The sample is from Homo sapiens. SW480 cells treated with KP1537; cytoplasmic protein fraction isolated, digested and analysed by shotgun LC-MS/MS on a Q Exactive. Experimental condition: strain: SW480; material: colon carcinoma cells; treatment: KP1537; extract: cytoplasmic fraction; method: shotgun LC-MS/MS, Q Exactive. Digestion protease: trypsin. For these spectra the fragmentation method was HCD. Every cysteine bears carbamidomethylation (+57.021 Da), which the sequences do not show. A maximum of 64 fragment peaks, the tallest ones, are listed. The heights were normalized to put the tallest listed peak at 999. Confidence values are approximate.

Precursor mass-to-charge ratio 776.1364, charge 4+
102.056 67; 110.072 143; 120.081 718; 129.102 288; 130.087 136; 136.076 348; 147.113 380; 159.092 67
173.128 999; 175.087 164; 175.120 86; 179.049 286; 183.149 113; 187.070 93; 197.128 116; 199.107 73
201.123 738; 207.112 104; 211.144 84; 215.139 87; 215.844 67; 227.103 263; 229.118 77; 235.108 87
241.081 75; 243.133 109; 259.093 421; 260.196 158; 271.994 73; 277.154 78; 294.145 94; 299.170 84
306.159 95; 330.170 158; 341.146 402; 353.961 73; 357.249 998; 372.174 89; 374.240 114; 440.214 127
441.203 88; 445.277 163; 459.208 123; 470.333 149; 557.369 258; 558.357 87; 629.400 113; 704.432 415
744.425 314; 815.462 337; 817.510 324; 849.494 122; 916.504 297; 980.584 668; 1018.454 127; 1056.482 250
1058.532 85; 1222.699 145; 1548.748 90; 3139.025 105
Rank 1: KEPVGDDESVPENVLSFDDLTADALANLK - 90%
Modified residues: none | Elemental formula: C134H213N33O51 | Monoisotopic mass: 3100.5088 Da | Matched intensity: 31% | Backbone bonds with an ion: 10 of 28 | Order not fixed by the main ion series: K1-V10, P11-L20
Interpreted peaks:
* 102.06 = immonium E
* 120.08 = immonium F
* 129.10 = y1-H2O
* 130.09 = y1-NH3
* 147.11 = y1
* 260.20 = y2
* 299.17 = int LAN
* 341.15 = int PEN
* 374.24 = y3
* 440.21 = int VPEN
* 445.28 = y4
* 558.36 = y5
* 629.40 = y6
* 744.43 = y7
* 815.46 = y8
* 916.50 = y9
* 1056.48 = b10